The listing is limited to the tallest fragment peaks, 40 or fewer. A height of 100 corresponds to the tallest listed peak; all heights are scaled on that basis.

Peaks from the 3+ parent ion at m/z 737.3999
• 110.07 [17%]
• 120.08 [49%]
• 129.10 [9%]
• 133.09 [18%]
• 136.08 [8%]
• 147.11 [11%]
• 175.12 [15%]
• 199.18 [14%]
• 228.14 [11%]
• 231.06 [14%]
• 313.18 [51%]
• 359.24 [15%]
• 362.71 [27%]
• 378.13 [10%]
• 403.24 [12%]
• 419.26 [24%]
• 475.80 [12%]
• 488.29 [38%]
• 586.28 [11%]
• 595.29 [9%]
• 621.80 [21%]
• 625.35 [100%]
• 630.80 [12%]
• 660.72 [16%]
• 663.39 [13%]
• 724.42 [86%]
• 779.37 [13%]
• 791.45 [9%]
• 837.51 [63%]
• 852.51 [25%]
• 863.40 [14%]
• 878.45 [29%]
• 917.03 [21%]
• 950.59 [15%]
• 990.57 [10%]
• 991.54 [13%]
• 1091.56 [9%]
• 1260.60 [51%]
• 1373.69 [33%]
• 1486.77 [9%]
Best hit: DDFESLRPAASAIIVHEIAR (99%)
Mods: none | Calculated mass: 2209.1491 Da | Mass error: +13.0 ppm | Protein match: Carbamoyl phosphate synthase small chain (carA, A0ABS7V404) | Residues: 67-86 | Neutral mass: 2209.178 Da | Residues the ladder does not order: S5-R7, P8-S11, I18-A19
Identified fragments: imm H (110.07), imm F (120.08), y1 (175.12), b2 (231.06), y5^2 (313.18), y3 (359.24), y6^2 (362.71), b3 (378.13), y7^2 (419.26), y8^2 (475.80), y4 (488.29), b11-18^2 (586.28), b11^2 (595.29), b12-18^2 (621.80), y5 (625.35), b12^2 (630.80), y18^3 (660.72), y6 (724.42), y7 (837.51), y16^2 (852.51), b7 (863.40), y17^2 (917.03), y8 (950.59), y18^2 (990.57), b12 (1260.60), b13 (1373.69), b14 (1486.77)

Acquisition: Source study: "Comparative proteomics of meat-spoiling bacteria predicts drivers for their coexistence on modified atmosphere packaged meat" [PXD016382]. Recorded for this sample: material: bacterial cells; medium: meat simulation medium; time: exponential growth phase. Proteins were proteolysed with trypsin. MS/MS on Q Exactive HF-X, fragmentation by HCD.